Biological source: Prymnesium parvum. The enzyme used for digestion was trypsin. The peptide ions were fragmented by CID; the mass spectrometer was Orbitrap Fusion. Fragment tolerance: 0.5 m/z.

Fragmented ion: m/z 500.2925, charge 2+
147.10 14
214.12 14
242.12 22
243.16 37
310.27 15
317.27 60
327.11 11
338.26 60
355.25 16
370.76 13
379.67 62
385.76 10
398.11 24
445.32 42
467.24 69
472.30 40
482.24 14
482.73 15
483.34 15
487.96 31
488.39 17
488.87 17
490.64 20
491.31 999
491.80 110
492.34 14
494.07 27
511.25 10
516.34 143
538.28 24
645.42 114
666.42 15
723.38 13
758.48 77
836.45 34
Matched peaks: 147.10: y1 | 317.27: y3 | 445.32: y4 | 516.34: y5 | 645.42: y6 | 758.48: y7 | 379.67: y7²⁺ | 243.16: y2-NH3 | 338.26: b3-NH3 | 467.24: b4-NH3 | 538.28: b5-NH3 | 836.45: b8-NH3 | 491.31: prec-H2O²⁺
Best match: QLLEAQGLK (99%)
Modified residues: none | Formula: C44H78N12O14 | Precursor error: -5.6 ppm | Matched intensity: 78% | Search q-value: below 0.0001 | Measured neutral mass: 998.570 Da | Residues whose order the peaks leave open: Q1-L2, G7-L8